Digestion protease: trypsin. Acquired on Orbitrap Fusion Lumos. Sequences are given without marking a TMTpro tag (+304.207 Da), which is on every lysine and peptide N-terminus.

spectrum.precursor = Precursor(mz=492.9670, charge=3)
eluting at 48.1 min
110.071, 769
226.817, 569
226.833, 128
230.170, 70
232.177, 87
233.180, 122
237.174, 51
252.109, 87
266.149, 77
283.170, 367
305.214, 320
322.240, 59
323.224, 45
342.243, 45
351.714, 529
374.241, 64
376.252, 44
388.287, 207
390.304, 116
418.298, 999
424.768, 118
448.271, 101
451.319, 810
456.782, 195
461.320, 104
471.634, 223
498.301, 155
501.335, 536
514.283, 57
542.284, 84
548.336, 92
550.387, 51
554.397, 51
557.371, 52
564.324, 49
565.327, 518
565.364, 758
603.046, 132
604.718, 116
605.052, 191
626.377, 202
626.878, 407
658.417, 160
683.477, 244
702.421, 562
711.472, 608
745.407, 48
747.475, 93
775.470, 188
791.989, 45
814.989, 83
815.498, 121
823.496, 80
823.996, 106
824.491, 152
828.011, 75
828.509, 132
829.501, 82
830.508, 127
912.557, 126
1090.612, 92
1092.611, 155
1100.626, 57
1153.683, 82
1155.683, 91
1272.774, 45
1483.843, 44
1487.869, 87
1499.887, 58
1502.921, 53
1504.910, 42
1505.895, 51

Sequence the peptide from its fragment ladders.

The precursor has m/z 492.9670 and charge 3+, which gives a neutral mass of 1475.879 Da.

y series, C-terminal residue first, counted from water plus a proton (19.018):
y1 451.319: +432.301 = K(+304.21)
y2 565.364: +114.045 = N
y3 702.421: +137.057 = H
y4 815.498: +113.077 = L/I
y5 912.557: +97.059 = P
Spacing between the final y ion and MH+: 564.33 = a gap that fits L/I + M(+15.99), or P + Y, after taking off the terminal +304.21 (order open)

Beginning at a proton (1.007), read the b ions from the N-terminus:
b1 418.298: +417.291 = L/I with the terminal +304.21
b2 565.327: +147.029 = M(+15.99)
b4 775.470: +210.143 = a gap that fits L/I + P (order open)
Step from the last b ion to MH+ less water: 683.41 = an unresolved gap

Assigned peptide LM[Oxidation]PLHNK, theoretical mass 1475.878 Da. Caveat: nothing in these steps tells L from I.

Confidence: firm
Assignments: 110.071 immonium H, 252.109 internal-HN, 305.214 whole tag, 351.714 y(3)²⁺, 390.304 a(1), 418.298 b(1), 448.271 y(5)-NH3²⁺, 451.319 y(1), 456.782 y(5)²⁺, 471.634 prec-CH4SO³⁺, 501.335 b(2)-CH4SO, 548.336 y(2)-NH3, 565.327 b(2), 565.364 y(2), 702.421 y(3), 711.472 b(4)-CH4SO, 747.475 a(4), 775.470 b(4), 815.498 y(4), 912.557 y(5)